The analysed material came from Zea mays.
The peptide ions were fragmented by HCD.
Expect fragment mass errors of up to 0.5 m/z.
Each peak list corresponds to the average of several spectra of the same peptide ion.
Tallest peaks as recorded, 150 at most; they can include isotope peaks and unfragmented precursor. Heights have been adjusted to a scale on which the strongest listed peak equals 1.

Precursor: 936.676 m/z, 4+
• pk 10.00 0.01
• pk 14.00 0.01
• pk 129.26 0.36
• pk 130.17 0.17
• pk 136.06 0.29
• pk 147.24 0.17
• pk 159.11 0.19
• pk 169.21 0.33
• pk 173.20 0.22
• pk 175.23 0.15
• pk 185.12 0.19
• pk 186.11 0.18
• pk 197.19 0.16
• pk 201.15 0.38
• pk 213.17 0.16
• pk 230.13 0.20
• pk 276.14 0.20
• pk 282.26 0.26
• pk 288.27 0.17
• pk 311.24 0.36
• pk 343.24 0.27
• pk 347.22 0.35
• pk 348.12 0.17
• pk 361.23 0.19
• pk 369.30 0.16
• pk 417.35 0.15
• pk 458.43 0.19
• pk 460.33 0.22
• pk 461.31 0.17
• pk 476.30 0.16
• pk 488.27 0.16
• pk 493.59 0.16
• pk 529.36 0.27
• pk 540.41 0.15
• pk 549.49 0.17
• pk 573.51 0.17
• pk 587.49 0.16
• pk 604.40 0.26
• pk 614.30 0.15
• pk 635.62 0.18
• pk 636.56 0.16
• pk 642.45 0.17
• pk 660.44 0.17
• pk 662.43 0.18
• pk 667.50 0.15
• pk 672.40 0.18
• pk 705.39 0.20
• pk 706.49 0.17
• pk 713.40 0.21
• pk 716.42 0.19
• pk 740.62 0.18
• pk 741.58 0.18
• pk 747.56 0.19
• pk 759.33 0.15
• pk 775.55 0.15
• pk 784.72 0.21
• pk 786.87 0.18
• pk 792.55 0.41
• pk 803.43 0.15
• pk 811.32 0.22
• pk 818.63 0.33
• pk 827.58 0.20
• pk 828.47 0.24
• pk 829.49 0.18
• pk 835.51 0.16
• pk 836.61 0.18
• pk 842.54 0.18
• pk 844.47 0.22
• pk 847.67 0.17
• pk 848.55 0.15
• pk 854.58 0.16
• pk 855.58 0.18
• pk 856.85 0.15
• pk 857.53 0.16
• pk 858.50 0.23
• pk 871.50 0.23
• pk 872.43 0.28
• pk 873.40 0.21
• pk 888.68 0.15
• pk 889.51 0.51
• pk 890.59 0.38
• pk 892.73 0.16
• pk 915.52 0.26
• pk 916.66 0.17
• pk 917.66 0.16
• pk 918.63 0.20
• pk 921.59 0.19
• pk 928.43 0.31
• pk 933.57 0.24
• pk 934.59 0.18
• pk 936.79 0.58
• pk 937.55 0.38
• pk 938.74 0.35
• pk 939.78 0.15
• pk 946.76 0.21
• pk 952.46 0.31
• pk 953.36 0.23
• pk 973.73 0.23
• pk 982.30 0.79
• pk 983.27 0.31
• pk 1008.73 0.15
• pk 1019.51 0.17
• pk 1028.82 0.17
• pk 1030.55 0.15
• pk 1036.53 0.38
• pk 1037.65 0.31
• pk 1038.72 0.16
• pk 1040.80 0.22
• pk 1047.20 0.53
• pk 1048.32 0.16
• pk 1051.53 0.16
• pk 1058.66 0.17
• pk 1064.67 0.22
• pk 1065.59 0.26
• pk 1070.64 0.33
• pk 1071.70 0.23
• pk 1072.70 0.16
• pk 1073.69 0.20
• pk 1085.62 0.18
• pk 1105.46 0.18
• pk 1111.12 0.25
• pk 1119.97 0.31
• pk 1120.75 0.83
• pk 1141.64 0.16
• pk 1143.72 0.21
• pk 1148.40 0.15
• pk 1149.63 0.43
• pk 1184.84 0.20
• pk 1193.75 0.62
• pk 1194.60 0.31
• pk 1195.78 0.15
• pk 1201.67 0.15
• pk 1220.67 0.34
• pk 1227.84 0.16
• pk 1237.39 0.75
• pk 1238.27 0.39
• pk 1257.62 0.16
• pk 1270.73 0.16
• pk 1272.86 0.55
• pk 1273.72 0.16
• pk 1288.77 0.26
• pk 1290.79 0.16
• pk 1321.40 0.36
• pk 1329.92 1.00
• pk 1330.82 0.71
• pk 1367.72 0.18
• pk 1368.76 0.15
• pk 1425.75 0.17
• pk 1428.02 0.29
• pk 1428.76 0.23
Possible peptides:
#1 ISVC(cam)SIDNPVN(deam)ASFFESYESAHSMHDLTGSIAEK (leaning)
#2 ISVC(cam)SIDN(deam)PVNASFFESYESAHSMHDLTGSIAEK (doubtful)
Peaks accounted for (first sequence):
y(1)-H2O 129.26
imm Y 136.06
y(1) 147.24
a(2) 173.20
b(2) 201.15
y(2) 276.14
b(3)-H2O 282.26
y(3) 347.22
y(4) or b(4) 460.33
b(5)-H2O or y(5)-H2O 529.36
y(6) 604.40
b(6)-H2O 642.45
b(6) 660.44
y(7) 705.39
y(15)^2+ 792.55
y(8) 818.63
b(8)-H2O 871.50
b(8)-NH3 872.43
b(8) 889.51
y(9)-H2O 915.52
y(9)-H2O M+1 916.66
y(9) 933.57
y(9) M+1 934.59
y(18)^2+ 982.30
y(10) 1070.64
y(10) M+1 1071.70
b(10) 1085.62
y(20)^2+ 1119.97
y(21)^2+ 1193.75
y(11) 1201.67
y(22)^2+ 1237.39
y(12)-H2O 1270.73
y(23)^2+ 1272.86
y(12) 1288.77
y(24)^2+ 1329.92
y(13) 1425.75